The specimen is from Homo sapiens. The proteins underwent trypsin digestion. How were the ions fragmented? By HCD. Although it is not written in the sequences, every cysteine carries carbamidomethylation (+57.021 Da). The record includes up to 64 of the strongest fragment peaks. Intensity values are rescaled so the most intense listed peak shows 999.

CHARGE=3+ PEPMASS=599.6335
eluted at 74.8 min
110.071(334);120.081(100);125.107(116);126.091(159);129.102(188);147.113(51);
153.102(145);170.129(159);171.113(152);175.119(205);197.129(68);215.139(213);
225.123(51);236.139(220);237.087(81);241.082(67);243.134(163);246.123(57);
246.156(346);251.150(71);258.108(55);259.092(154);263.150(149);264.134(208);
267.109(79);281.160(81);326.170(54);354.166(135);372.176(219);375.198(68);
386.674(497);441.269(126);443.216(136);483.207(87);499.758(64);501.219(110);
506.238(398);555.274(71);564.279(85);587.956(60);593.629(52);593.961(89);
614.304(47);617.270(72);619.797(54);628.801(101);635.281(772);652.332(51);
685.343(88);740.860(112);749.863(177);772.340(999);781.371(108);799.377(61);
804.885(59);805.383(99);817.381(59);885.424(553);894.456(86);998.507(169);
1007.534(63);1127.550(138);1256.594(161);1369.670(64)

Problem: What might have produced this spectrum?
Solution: [Acetyl]-KQELEEILHEMEAR (prob. 0.99)

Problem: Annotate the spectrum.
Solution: 772.340 y6+, 635.281 y5+, 885.424 y7+, 386.674 y6++, 506.238 y4+, 246.156 y2+, 110.071 imm. H, 372.176 internal-ELE, 215.139 internal-EL-CO, 175.119 y1+, 749.863 y12++, 998.507 y8+, 243.134 internal-EL, 1256.594 y10+, 259.092 internal-EE, 171.113 b1+, 1127.550 y9+, 443.216 y7++, 354.166 internal-ELE-H2O, 740.860 y12-H2O++, 501.219 internal-ELEE, 781.371 b6-H2O+, 628.801 y10++, 805.383 y13-NH3++, 593.961 p-NH3+++, 685.343 y11++, 894.456 b7-H2O+, 564.279 y9++, 281.160 b2-H2O+, 267.109 internal-HE, 617.270 y5-H2O+, 251.150 internal-LH, 555.274 y9-H2O++, 375.198 y3+, 241.082 internal-EE-H2O, 499.758 y8++, 1369.670 y11+, 1007.534 b8-H2O+, 799.377 b6+, 804.885 y13-H2O++, 258.108 internal-QE, 619.797 y10-H2O++, 593.629 p-H2O+++, 225.123 internal-EL-H2O, 652.332 b5-H2O+

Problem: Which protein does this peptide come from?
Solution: Myosin-11 (MYH11, P35749), residues 917 to 930.

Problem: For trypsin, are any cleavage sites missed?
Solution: Yes; the enzyme missed 1, after K1.

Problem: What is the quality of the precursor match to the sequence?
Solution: The theoretical value, m/z 599.6331, yields a relative error of +0.7 ppm.

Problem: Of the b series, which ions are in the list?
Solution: b1 and b6.